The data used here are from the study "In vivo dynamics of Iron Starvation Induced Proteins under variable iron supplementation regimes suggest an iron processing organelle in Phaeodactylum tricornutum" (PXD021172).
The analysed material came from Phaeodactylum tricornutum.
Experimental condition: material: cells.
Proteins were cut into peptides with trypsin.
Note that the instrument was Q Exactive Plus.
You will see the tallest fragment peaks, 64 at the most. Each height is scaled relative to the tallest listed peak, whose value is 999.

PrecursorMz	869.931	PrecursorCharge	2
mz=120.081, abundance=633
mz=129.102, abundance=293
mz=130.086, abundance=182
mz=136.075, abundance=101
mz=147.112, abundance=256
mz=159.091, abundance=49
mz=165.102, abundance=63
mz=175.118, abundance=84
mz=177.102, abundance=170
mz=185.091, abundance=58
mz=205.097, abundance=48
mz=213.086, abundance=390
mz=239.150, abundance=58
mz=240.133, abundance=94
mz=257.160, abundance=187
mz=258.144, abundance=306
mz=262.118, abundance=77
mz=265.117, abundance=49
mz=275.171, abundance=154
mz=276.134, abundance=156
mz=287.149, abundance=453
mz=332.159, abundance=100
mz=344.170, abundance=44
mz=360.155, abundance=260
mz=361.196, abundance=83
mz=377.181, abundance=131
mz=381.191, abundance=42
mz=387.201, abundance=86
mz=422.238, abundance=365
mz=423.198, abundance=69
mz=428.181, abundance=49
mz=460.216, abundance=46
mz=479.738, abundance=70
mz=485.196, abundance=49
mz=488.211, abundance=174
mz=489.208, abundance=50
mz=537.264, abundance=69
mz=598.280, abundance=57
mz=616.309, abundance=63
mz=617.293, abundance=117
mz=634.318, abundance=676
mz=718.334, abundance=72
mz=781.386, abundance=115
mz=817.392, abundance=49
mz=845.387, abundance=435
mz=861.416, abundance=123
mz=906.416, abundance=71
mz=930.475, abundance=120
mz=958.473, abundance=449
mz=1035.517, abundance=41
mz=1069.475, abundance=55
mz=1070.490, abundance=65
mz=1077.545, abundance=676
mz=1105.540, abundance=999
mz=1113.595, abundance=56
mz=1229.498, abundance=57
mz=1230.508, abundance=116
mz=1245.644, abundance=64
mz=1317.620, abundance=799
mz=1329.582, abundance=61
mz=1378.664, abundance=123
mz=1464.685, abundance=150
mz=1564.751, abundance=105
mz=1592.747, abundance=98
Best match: (+57.02)-FRPSGGGELFPDFQK (80%)
Marked peaks: 120.081 = immonium F, 129.102 = y1-H2O+, 130.086 = y1-NH3+, 147.112 = y1+, 177.102 = a1+, 185.091 = internal PS, 205.097 = b1+, 213.086 = internal PD, 257.160 = y2-H2O+, 258.144 = y2-NH3+, 275.171 = y2+, 276.134 = internal FQ, 344.170 = b2-NH3+, 360.155 = internal FPD, 361.196 = b2+, 422.238 = y3+, 423.198 = b8++, 479.738 = b9++, 485.196 = internal PSGGGE, 488.211 = internal PDFQ, 537.264 = y4+, 616.309 = y5-H2O+, 617.293 = y5-NH3+, 634.318 = y5+, 781.386 = y6+, 817.392 = a8+, 845.387 = b8+, 861.416 = precursor-NH3++, 930.475 = a9+, 958.473 = b9+, 1077.545 = a10+, 1105.540 = b10+, 1317.620 = b12+, 1378.664 = y13+, 1464.685 = b13+, 1564.751 = a14+, 1592.747 = b14+